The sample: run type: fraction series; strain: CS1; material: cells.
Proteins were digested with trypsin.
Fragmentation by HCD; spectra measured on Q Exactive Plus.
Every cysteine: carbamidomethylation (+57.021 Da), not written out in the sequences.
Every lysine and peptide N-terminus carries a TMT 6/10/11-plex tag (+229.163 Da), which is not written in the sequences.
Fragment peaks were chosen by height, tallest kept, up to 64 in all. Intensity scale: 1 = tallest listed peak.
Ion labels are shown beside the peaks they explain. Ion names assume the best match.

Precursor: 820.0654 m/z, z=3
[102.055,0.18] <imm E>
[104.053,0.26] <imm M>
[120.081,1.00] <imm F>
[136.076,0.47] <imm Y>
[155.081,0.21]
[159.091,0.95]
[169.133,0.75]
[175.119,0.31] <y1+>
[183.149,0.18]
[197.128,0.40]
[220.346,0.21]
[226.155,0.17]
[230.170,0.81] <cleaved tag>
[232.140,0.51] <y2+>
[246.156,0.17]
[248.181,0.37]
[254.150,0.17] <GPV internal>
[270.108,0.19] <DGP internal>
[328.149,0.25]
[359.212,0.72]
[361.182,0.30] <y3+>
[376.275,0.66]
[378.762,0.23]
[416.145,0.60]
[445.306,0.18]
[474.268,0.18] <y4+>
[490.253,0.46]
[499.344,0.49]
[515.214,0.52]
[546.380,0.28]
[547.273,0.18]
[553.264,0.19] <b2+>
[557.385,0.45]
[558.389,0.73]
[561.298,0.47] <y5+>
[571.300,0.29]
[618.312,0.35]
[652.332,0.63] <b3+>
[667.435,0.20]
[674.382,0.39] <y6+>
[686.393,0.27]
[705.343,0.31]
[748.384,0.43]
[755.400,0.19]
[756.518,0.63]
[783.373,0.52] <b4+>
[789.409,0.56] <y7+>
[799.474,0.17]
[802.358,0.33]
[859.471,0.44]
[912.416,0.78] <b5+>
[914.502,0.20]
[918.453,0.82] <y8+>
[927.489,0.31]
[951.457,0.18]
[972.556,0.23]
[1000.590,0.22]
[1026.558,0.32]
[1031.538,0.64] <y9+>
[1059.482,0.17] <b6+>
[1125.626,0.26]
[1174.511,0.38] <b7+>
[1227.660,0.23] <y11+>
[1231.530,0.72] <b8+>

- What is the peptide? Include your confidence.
  YCVMEFDGPVIEDLSIEGR - 99%

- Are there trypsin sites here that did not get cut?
  No missed cleavages.